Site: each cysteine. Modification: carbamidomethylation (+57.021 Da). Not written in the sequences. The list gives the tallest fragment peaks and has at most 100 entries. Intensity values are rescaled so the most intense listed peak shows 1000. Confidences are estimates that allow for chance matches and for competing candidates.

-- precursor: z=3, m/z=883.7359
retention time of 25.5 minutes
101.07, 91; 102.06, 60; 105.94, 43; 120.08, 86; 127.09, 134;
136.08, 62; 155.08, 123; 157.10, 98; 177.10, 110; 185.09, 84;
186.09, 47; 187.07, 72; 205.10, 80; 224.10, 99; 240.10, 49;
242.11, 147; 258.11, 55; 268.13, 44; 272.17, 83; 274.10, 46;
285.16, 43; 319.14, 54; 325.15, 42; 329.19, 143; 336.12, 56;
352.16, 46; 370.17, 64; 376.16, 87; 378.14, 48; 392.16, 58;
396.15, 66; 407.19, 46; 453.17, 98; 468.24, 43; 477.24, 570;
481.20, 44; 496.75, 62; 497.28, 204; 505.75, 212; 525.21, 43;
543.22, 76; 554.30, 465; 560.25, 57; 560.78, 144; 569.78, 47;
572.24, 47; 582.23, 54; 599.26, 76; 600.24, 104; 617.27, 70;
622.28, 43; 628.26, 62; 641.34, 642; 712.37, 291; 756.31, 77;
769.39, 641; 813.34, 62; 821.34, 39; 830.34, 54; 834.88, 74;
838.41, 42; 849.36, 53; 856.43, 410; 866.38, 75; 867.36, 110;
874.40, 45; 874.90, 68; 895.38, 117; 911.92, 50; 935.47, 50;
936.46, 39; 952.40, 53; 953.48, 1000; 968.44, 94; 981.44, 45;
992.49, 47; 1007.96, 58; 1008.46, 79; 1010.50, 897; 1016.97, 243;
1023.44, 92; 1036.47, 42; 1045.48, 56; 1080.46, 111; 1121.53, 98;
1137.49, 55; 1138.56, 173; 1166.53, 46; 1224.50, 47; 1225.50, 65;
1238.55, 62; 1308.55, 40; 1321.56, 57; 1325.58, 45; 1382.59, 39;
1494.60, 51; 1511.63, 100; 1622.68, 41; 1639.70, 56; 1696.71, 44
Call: GFNGPSGPP[Oxidation]GPP[Oxidation]GSSGEQGPSGASGPAGPR, 0.75
Ions assigned: 953.48 (y11); 1010.50 (y12); 641.34 (y7); 769.39 (y9); 477.24 (y11²⁺); 554.30 (y6); 856.43 (y10); 712.37 (y8); 1016.97 (y23²⁺); 505.75 (y12²⁺); 497.28 (y5); 1138.56 (y13); 242.11 (internal GPS); 560.78 (y13-H2O²⁺); 329.19 (y3); 127.09 (internal GP-CO); 155.08 (internal GP); 177.10 (a2); 867.36 (b10-NH3); 600.24 (b7-NH3); 1511.63 (b17); 224.10 (internal GPS-H2O); 1121.53 (y13-NH3); 157.10 (internal PS-CO); 968.44 (y22²⁺); 101.07 (imm. Q); 376.16 (b4); 120.08 (imm. F); 185.09 (internal PS); 272.17 (y2); 205.10 (b2); 1008.46 (y23-NH3²⁺); 599.26 (b7-H2O); 543.22 (b6-NH3); 866.38 (b10-H2O); 834.88 (y19²⁺); 187.07 (internal GE); 617.27 (b7); 874.90 (y20-NH3²⁺); 370.17 (internal QGPS); 1238.55 (b14); 496.75 (y12-H2O²⁺); 102.06 (imm. E); 1007.96 (y23-H2O²⁺); 560.25 (b6); 1045.48 (y24²⁺); 1639.70 (b18); 258.11 (internal EQ); 319.14 (b3); 1494.60 (b17-NH3); 935.47 (y11-H2O); 911.92 (y21²⁺); 240.10 (internal EQ-H2O); 992.49 (y12-H2O); 569.78 (y13²⁺); 186.09 (internal QG); 274.10 (internal SGE); 981.44 (b11); 1325.58 (b15); 874.40 (y20-H2O²⁺); 1696.71 (b19); 268.13 (internal GPP[Oxidation]); 468.24 (y11-H2O²⁺); 325.15 (internal GPP[Oxidation]G); 838.41 (y10-H2O); 1036.47 (y24-H2O²⁺); 1622.68 (b18-NH3); 1308.55 (b15-NH3); 1382.59 (b16)

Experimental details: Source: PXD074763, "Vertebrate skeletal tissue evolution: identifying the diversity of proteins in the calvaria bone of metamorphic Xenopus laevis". The sample originates from Xenopus laevis. Sample details: material: calvaria bone (frontoparietal); time: stage NF60 (metamorphic tadpole). The sample was digested using trypsin. Fragmentation: HCD; instrument: Q Exactive HF-X.